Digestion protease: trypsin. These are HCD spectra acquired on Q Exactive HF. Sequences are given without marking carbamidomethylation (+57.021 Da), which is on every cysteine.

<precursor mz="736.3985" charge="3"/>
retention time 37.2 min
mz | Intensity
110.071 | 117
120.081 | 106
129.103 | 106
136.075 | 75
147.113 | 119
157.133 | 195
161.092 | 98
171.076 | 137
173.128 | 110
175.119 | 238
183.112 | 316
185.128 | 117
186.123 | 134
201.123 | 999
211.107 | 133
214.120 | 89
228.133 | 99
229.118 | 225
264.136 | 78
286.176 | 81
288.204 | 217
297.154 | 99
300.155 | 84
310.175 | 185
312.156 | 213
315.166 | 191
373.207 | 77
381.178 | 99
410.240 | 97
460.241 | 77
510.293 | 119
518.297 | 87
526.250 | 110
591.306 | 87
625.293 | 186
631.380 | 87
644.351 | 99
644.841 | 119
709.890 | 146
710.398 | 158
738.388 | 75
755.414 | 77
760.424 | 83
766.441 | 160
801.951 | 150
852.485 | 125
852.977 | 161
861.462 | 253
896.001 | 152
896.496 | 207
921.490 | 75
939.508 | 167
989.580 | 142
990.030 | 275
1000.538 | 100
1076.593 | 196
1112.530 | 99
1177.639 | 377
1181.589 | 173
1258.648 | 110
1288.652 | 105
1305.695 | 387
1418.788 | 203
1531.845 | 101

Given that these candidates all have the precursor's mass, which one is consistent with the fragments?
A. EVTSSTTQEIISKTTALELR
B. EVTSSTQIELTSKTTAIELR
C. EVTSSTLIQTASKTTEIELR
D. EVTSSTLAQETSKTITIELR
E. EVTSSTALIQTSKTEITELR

E (EVTSSTALIQTSKTEITELR). Matching the b and y ions to the spectrum gives 8 for A, 8 for B, 12 for C, 11 for D and 20 for E.

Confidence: 99%
Labelled peaks: 157.133 internal AL-CO, 175.119 y1, 185.128 internal AL, 201.123 a2, 211.107 b2-H2O, 229.118 b2, 286.176 internal TAL, 288.204 y2, 312.156 b3-H2O, 373.207 internal STAL, 518.297 y4, 631.380 y5, 644.351 y11-H2O(2+), 644.841 y11-NH3(2+), 709.890 y12(2+), 710.398 y12(2+) 13C, 760.424 y6, 766.441 y13(2+), 801.951 y14(2+), 852.485 y15(2+), 861.462 y7, 896.001 y16(2+), 896.496 y16(2+) 13C, 939.508 y17(2+), 989.580 y8, 990.030 y18(2+), 1076.593 y9, 1177.639 y10, 1288.652 y11-NH3, 1305.695 y11, 1418.788 y12, 1531.845 y13